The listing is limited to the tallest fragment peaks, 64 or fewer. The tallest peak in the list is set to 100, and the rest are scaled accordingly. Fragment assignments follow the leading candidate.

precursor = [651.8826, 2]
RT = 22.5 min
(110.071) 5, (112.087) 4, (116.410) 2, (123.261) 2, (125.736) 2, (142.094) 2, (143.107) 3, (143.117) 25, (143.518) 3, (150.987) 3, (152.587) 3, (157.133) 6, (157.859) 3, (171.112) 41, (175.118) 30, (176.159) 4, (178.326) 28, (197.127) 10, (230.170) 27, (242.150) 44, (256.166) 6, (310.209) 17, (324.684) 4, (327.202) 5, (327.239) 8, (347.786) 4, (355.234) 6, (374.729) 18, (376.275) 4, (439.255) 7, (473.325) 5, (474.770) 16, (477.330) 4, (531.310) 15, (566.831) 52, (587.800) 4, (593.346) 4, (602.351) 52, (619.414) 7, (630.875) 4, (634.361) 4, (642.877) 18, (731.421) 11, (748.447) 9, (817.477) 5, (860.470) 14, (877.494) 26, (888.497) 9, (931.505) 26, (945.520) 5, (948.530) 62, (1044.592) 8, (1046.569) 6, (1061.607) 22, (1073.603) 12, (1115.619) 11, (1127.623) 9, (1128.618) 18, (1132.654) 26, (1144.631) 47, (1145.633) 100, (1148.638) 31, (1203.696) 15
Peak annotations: y1 +R at 175.12, y3 +K[+229.1629]S at 619.41, y4 +E at 748.45, y5 +E at 877.49, y5++ at 439.26, y6 +A at 948.53, y6++ at 474.77, y7 +L at 1061.61, y7++ at 531.31, y8 +A at 1132.65, y8++ at 566.83, y9 +A at 1203.70, y9++ at 602.35, b2 +VA at 171.11, b3 +A at 242.15, b4 +L at 355.23, y4-NH3 at 731.42, y5-NH3 at 860.47, y6-NH3 at 931.51, y7-NH3 at 1044.59, y8-NH3 at 1115.62, y9-H2O++ at 593.35, a2 at 143.12, a4 at 327.24, parent-H2O++ at 642.88, internal AAL at 256.17, internal AALA at 327.20, imm. R-NH3 at 112.09, tag ion at 230.17
Putative IDs:
1) VAALAEEK[+229.1629]SR | almost certain, 99%
PTMs: a TMT 6/10/11-plex tag on K8
Elemental formula: C53[13C]4H100N15[15N]O18
Theoretical neutral mass: 1301.7506 Da
Matched intensity: 61%
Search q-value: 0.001
Protein's organism: Homo sapiens
Precursor neutral mass: 1301.751 Da

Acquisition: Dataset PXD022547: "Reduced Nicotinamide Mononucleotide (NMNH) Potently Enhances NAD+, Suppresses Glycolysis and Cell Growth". This sample is of Homo sapiens origin. The digest was prepared with trypsin. Spectra were recorded on Orbitrap Fusion Lumos using HCD fragmentation.